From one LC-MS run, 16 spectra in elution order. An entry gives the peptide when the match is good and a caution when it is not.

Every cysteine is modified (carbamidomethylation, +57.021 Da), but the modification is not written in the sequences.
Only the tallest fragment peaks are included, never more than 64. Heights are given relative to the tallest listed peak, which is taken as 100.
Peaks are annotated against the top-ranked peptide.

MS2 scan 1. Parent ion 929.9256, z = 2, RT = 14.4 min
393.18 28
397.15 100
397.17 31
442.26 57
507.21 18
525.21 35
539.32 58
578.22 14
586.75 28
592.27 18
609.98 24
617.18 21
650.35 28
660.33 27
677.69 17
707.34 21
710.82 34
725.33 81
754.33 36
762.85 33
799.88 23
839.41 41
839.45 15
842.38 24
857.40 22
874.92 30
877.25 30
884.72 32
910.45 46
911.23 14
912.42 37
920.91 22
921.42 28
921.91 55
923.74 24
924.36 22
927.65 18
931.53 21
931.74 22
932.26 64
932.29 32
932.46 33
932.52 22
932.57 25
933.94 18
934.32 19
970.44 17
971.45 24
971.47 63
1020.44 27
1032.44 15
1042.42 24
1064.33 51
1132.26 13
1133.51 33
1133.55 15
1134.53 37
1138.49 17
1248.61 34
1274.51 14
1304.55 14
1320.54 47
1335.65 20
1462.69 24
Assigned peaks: no assignments
Assignment: unknown

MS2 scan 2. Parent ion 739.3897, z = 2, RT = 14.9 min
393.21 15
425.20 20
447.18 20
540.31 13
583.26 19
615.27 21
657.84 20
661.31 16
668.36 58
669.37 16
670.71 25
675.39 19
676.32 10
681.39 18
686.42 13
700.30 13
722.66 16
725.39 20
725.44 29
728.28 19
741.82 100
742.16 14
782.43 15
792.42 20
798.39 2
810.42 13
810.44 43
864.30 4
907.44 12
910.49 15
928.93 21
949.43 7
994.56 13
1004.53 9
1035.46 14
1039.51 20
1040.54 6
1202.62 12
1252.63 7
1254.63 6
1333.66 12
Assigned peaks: {"internal PPPT": 393.21, "internal PPTE": 425.20, "b13-NH3 2+": 657.84, "y6": 668.36, "b7": 681.39, "a8": 782.43, "b8-H2O": 792.42, "b8": 810.44, "y8": 910.49, "b10": 1004.53, "y9": 1039.51, "b12": 1202.62}
Assignment: KVAS(-h2o)AEIEPPPTEK (prob. 0.35); or other (prob. 0.65)

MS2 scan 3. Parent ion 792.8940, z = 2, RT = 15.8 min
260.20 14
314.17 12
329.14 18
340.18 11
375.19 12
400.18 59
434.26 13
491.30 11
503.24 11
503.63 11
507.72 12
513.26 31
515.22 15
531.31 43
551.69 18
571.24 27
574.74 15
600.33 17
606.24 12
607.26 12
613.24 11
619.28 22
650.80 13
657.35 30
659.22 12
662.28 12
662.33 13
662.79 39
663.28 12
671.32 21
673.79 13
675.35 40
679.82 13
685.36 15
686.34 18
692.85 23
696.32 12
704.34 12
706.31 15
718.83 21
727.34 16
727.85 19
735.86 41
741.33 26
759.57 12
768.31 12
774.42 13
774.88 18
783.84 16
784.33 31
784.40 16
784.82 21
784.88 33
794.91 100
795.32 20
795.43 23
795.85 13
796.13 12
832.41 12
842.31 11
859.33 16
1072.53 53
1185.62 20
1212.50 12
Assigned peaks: {"y2": 260.20, "internal EAI": 314.17, "b3": 329.14, "b4": 400.18, "y4": 434.26, "b5": 513.26, "y5": 531.31, "y6-H2O": 600.33, "y7-H2O": 657.35, "y7": 675.35, "b7-H2O": 706.31, "y8": 774.42, "y11": 1072.53, "y12": 1185.62}
Assignment: AQEAIN(-nh3)NSVGSPSSIK (prob. 0.20); or AQEAINN(-nh3)SVGSPSSIK (prob. 0.20); or other (prob. 0.60)
Same sequence; the site is what is uncertain.

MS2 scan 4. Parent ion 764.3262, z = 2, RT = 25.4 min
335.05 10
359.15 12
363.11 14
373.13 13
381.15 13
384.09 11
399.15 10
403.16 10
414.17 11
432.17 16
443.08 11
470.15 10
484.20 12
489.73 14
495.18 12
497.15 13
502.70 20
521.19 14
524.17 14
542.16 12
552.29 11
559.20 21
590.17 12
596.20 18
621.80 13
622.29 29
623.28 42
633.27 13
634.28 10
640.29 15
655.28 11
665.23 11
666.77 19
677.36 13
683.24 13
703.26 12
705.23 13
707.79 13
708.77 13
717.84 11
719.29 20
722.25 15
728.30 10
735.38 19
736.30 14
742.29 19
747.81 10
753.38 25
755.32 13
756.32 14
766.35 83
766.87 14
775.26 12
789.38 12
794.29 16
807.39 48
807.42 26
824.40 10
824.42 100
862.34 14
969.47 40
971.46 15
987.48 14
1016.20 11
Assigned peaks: {"b3": 373.13, "b4-H2O": 470.15, "b5-NH3": 542.16, "b5": 559.20, "y5": 622.29, "b6-NH3": 705.23, "b6": 722.25, "y6": 735.38, "prec-H2O 2+": 755.32, "y7-NH3": 789.38, "y8": 969.47}
Assignment: DEQDAYAINSYT(-h2o)R (prob. 0.20); or DEQDAYAINS(-h2o)YTR (prob. 0.15); or other (prob. 0.65)
Same sequence; the site is what is uncertain.

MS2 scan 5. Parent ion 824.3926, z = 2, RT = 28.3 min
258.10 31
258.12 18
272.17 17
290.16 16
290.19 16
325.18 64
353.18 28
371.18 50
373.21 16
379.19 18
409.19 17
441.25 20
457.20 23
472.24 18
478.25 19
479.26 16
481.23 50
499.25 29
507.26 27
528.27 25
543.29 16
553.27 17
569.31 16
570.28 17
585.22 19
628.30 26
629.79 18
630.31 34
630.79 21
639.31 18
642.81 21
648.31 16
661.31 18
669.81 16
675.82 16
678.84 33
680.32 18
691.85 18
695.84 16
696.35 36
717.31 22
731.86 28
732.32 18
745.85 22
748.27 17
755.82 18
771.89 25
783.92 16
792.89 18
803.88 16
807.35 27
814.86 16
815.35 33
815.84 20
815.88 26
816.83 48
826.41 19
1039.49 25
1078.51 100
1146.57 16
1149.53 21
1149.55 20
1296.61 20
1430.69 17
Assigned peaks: {"b3": 258.10, "b4-H2O": 353.18, "b4": 371.18, "y5-H2O": 441.25, "b5-H2O": 481.23, "b5": 499.25, "b6-NH3": 553.27, "b6": 570.28, "y13-H2O 2+": 630.31, "y13-NH3 2+": 630.79, "y13 2+": 639.31, "y14 2+": 695.84, "prec-NH3 2+": 815.88, "y11": 1078.51, "y12": 1149.55}
Assignment: ADALQAGASQFET(-h2o)SAAK (prob. 0.10); or ADALQAGASQFETS(-h2o)AAK (prob. 0.05); or ADALQAGAS(-h2o)QFETSAAK (prob. 0.05); or other (prob. 0.80)
Same sequence; the site is what is uncertain.

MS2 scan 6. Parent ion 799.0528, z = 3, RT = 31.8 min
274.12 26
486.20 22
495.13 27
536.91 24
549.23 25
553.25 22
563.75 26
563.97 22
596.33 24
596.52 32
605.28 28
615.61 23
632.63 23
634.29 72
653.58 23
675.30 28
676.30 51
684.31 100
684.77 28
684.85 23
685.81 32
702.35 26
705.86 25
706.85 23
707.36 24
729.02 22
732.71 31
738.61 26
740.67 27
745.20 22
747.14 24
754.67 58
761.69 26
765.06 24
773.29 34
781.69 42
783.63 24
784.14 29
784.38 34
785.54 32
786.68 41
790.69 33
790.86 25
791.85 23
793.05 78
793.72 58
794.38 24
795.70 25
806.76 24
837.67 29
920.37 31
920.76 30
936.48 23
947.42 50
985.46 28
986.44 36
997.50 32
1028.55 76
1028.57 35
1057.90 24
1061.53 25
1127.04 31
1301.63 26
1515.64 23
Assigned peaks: {"b2": 274.12, "b9-NH3 2+": 553.25, "b10 2+": 605.28, "b12-H2O 2+": 675.30, "b12 2+": 684.31, "y13 2+": 705.86, "prec-H2O 3+": 793.05, "b17 2+": 947.42, "b8": 985.46, "y18 2+": 997.50, "y9": 1028.57, "y19 2+": 1061.53}
Assignment: LCQHFEAVHSGTPVTNN(deam)LLEK (prob. 0.20); or LCQHFEAVHSGTPVTN(deam)NLLEK (prob. 0.05); or other (prob. 0.75)
Same sequence; the site is what is uncertain.

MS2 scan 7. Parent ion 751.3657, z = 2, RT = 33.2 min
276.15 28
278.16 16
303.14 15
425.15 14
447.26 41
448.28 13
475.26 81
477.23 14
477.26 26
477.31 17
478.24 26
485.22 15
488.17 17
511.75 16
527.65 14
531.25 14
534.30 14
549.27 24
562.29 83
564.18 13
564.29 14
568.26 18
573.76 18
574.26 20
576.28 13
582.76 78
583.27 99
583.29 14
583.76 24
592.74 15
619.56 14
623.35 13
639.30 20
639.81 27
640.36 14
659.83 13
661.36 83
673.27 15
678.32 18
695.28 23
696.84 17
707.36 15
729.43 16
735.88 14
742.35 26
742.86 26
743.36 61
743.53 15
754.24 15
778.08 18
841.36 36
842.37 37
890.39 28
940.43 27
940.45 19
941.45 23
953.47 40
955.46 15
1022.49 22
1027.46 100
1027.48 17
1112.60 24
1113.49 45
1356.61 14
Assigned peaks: {"y2": 276.15, "a4": 447.26, "b4": 475.26, "b8 2+": 477.23, "y4-H2O": 531.25, "a5": 534.30, "y4": 549.27, "b5": 562.29, "y9-H2O 2+": 573.76, "y9-NH3 2+": 574.26, "y9 2+": 582.76, "y9 2+ M+1": 583.27, "y10 2+": 639.30, "y10 2+ M+1": 639.81, "b6": 661.36, "y5": 678.32, "prec-H2O 2+": 742.35, "prec-NH3 2+": 742.86, "y6": 841.36, "y6 M+1": 842.37, "y7": 940.45, "b8": 953.47, "y8": 1027.48, "b9": 1113.49}
Assignment: (pyro)-EILHSVYECIEK (prob. 0.70); or other (prob. 0.30)

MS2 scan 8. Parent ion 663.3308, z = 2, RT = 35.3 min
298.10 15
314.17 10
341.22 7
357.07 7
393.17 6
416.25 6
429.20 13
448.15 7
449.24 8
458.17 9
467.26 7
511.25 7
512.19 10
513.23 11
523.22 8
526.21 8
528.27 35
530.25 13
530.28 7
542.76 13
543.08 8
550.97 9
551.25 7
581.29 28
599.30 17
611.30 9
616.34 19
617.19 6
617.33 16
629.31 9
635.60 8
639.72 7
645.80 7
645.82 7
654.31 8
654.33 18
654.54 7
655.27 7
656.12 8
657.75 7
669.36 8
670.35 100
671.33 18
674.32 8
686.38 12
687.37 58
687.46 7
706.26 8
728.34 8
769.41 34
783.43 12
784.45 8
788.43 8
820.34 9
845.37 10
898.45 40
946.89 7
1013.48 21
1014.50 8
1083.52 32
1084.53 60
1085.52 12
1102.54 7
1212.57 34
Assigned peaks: {"internal ADE(-h2o)": 298.10, "b3": 314.17, "b4": 429.20, "y8 2+": 449.24, "y4-NH3": 528.27, "y5-NH3": 599.30, "y5": 616.34, "prec-H2O 2+": 654.33, "y6-H2O": 669.36, "y6-NH3": 670.35, "y6": 687.37, "y7-NH3": 769.41, "y10": 1083.52, "y11": 1212.57}
Assignment: LEADE(-h2o)VAAQLER (prob. 0.25); or LEAD(-h2o)EVAAQLER (prob. 0.10); or other (prob. 0.65)
Same sequence; the site is what is uncertain.

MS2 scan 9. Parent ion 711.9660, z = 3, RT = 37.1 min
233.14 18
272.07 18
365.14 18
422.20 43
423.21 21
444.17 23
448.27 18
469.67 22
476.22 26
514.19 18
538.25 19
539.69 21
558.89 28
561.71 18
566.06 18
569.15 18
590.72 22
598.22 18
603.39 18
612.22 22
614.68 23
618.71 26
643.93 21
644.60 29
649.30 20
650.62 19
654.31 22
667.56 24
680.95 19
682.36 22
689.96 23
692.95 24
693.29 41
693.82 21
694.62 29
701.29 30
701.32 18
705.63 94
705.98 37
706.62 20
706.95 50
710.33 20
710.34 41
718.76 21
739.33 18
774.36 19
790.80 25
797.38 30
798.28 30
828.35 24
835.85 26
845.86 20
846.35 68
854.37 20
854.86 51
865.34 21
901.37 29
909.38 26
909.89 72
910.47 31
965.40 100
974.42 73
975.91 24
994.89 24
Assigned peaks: {"y6": 682.36, "y12-H2O 2+": 701.32, "y12 2+": 710.34, "y13 2+": 774.36, "y7": 797.38, "y14-NH3 2+": 845.86, "y14 2+": 854.37, "y15-NH3 2+": 901.37, "y15 2+": 909.89, "y8": 910.47, "y16-H2O 2+": 965.40, "y16 2+": 974.42}
Assignment: GEEQ(-nh3)CQDHQELDFISGMK (prob. 0.25); or GEEQCQ(-nh3)DHQELDFISGMK (prob. 0.10); or other (prob. 0.65)
Same sequence; the site is what is uncertain.

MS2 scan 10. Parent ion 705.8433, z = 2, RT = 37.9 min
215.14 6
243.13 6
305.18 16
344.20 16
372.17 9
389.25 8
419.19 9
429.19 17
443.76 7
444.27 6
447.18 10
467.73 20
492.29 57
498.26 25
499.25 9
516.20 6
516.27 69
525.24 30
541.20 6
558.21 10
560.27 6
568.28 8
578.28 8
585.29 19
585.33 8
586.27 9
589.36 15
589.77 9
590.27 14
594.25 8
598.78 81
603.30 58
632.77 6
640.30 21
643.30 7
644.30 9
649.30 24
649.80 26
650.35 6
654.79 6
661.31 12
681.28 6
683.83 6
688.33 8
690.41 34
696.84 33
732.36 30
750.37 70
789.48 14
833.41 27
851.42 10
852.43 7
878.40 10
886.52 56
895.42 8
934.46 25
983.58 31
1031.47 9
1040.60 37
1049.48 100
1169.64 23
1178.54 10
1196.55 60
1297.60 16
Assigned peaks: {"b2": 215.14, "y3": 305.18, "b3-H2O": 344.20, "internal TT(-h2o)FS": 419.19, "internal FDTT(-h2o)": 447.18, "y9 2+": 467.73, "y5-H2O": 498.26, "y5-NH3": 499.25, "y5": 516.27, "y10 2+": 525.24, "b5-H2O": 560.27, "b5": 578.28, "y6-H2O": 585.29, "y6-NH3": 586.27, "y11-H2O 2+": 589.77, "y11-NH3 2+": 590.27, "y11 2+": 598.78, "y6": 603.30, "y12-H2O 2+": 640.30, "b6-H2O": 643.30, "y12 2+": 649.30, "y12 2+ M+1": 649.80, "b6": 661.31, "prec-H2O 2+": 696.84, "y7-H2O": 732.36, "y7": 750.37, "y8": 833.41, "b8": 895.42, "y9": 934.46, "y10-H2O": 1031.47, "y10": 1049.48, "y11-H2O": 1178.54, "y11": 1196.55, "y12": 1297.60}
Assignment: LTFDTT(-h2o)FSPNTGK (prob. 0.80); or LTFDT(-h2o)TFSPNTGK (prob. 0.05)
Same sequence; the site is what is uncertain.

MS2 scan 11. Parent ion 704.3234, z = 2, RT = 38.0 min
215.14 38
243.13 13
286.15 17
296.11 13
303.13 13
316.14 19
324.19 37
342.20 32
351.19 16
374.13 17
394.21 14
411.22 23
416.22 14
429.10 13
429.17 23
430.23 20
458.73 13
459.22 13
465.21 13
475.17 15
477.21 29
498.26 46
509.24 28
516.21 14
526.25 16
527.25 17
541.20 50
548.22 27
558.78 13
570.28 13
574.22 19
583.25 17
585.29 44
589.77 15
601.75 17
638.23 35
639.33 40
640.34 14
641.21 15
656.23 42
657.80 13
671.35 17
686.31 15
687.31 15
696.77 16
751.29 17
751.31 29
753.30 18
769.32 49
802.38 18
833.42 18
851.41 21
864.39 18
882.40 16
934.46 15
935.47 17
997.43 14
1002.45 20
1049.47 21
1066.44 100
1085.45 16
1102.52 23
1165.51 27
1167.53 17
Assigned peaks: {"a2": 215.14, "b2": 243.13, "b3-H2O": 324.19, "b3": 342.20, "b4": 411.22, "y4-CH4SO": 477.21, "b5": 526.25, "y4": 541.20, "y5-H2O": 638.23, "b6": 639.33, "y5": 656.23, "y6-H2O": 751.31, "y6": 769.32, "y7-H2O": 864.39, "y7": 882.40, "y9-CH4SO": 1002.45, "y9": 1066.44, "y10": 1165.51}
Assignment: EIVS(-h2o)DLIDSCM(ox)K (prob. 0.80); or EIVSD(-h2o)LIDSCM(ox)K (prob. 0.10)
Same sequence; the site is what is uncertain.

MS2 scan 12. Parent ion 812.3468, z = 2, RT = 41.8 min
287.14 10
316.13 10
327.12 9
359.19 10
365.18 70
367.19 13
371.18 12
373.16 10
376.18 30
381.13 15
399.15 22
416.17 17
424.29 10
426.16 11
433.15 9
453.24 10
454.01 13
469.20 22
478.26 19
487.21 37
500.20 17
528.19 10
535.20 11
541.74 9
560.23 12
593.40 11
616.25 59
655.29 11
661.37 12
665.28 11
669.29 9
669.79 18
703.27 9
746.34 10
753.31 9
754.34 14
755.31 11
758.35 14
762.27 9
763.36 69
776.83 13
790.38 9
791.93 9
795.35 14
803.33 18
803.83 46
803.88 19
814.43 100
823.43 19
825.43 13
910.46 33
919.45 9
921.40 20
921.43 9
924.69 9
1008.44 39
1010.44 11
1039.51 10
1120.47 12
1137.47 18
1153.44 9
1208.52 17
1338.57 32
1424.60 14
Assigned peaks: {"a3": 287.14, "y3": 365.18, "b4-NH3": 399.15, "b4": 416.17, "b5-H2O": 469.20, "y4": 478.26, "b5": 487.21, "b6": 616.25, "y11 2+": 655.29, "b7": 703.27, "y6": 758.35, "prec-H3PO4 2+": 763.36, "y13 2+": 776.83, "prec-H2O 2+": 803.33, "prec-NH3 2+": 803.83, "y7-H3PO4": 823.43, "y8-H3PO4": 910.46, "y7": 921.40, "y8": 1008.44, "y9-H3PO4": 1039.51, "y9-NH3": 1120.47, "y9": 1137.47, "y10": 1208.52, "y12": 1424.60}
Assignment: AQDTAESYS(ph)LISMK (prob. 0.98)

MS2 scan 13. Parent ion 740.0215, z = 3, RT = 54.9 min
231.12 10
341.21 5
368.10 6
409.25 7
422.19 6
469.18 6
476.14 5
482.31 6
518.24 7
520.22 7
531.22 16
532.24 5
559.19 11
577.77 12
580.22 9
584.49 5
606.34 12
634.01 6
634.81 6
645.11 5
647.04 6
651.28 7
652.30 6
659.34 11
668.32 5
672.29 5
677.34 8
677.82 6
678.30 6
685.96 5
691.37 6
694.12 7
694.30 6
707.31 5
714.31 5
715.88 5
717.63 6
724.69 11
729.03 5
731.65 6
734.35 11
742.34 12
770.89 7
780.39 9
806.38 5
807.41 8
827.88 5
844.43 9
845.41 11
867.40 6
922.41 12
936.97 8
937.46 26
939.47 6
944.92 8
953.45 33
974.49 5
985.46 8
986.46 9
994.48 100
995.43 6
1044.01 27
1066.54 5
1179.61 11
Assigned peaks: {"b2": 231.12, "b9 2+": 520.22, "b5": 531.22, "y6": 606.34, "b12-NH3 2+": 668.32, "prec-NH3 3+": 734.35, "b13 2+": 742.34, "y14-H2O 2+": 770.89, "y15 2+": 844.43, "y17 2+": 936.97, "y9": 953.45, "y18-H2O 2+": 985.46, "y18 2+": 994.48, "y19 2+": 1044.01, "y10": 1066.54, "y11": 1179.61}
Assignment: MVN(deam)GQEELHIISMETTSIGK (prob. 0.80); or MVNGQ(deam)EELHIISMETTSIGK (prob. 0.10)
Same sequence; the site is what is uncertain.

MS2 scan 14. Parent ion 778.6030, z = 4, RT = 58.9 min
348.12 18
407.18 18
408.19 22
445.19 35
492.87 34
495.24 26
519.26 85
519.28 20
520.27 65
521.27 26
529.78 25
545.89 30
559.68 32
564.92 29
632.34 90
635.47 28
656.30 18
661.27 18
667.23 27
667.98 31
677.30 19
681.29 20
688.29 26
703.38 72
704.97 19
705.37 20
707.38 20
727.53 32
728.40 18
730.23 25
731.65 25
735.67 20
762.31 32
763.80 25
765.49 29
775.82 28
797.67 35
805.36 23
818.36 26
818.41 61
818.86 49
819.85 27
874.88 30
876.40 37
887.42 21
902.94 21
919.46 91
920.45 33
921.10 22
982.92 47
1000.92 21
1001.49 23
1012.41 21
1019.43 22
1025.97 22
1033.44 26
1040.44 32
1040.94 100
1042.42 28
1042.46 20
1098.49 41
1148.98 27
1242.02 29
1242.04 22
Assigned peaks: {"internal ITDD": 445.19, "y4": 519.28, "b14 3+": 545.89, "y5": 632.34, "y6": 703.38, "b19 3+": 731.65, "b14 2+": 818.36, "y7": 818.41, "b14 2+ M+1": 818.86, "b15 2+": 874.88, "y23 3+": 876.40, "y8": 919.46, "b17 2+": 982.92, "b18 2+": 1040.44}
Assignment: LQENN(deam)HCHVACSALITDDLTDAIICAR (prob. 0.35); or LQEN(deam)NHCHVACSALITDDLTDAIICAR (prob. 0.25); or LQ(deam)ENNHCHVACSALITDDLTDAIICAR (prob. 0.20); or other (prob. 0.20)
Same sequence; the site is what is uncertain.

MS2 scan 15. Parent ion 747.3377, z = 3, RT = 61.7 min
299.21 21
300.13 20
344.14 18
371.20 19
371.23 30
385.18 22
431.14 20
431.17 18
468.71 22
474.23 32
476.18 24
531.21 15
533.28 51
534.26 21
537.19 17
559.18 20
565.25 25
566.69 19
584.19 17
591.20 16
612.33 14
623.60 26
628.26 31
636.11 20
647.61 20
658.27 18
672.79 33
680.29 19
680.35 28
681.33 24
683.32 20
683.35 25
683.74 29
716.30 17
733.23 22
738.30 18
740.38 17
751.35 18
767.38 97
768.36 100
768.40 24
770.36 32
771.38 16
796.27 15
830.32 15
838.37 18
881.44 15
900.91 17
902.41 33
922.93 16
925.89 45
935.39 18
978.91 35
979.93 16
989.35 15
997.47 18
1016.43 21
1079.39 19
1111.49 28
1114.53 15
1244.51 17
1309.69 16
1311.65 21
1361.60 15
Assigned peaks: {"internal IDD": 344.14, "y3": 371.20, "b4": 371.23, "internal SIDD": 431.17, "internal CSID": 476.18, "y4": 534.26, "internal PDGEC": 559.18, "y5": 681.33, "b8-H2O": 751.35, "y6": 768.36, "y7": 881.44, "y16 2+": 935.39, "y17 2+": 978.91, "b10": 1016.43, "y9": 1111.49}
Assignment: AVISPDGECSIDDLSFYVN(-nh3)R (prob. 0.40); or other (prob. 0.60)

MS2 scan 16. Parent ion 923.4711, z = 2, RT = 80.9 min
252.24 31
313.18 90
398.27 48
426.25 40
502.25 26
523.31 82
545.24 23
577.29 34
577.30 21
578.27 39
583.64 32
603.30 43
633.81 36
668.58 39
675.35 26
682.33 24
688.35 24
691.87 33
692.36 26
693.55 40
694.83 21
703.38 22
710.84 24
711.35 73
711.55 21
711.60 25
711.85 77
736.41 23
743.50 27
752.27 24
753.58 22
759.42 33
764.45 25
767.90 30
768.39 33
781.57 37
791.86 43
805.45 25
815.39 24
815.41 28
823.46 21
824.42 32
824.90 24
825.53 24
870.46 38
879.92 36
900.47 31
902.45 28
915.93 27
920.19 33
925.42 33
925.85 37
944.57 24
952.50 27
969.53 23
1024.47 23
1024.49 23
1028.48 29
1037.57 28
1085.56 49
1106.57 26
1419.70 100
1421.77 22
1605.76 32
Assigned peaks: {"b3": 313.18, "b5": 523.31, "y6": 675.35, "b7-NH3": 692.36, "y13 2+": 710.84, "b8-NH3": 805.45, "y15-H2O 2+": 815.41, "y15 2+": 824.42, "b9-NH3": 952.50, "b9": 969.53, "y9": 1024.49}
Assignment: VVNLPADLFN(deam)SVMNVGR (prob. 0.20); or VVNLPADLFNSVMN(deam)VGR (prob. 0.10); or other (prob. 0.70)
Same sequence; the site is what is uncertain.

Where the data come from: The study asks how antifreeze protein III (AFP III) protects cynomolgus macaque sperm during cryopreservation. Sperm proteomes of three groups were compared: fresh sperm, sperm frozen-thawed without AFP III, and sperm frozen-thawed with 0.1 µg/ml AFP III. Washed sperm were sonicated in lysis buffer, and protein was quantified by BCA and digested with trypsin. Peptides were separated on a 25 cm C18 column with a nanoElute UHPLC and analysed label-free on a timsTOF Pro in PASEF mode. Digestion protease: trypsin. Source instrument: timsTOF Pro.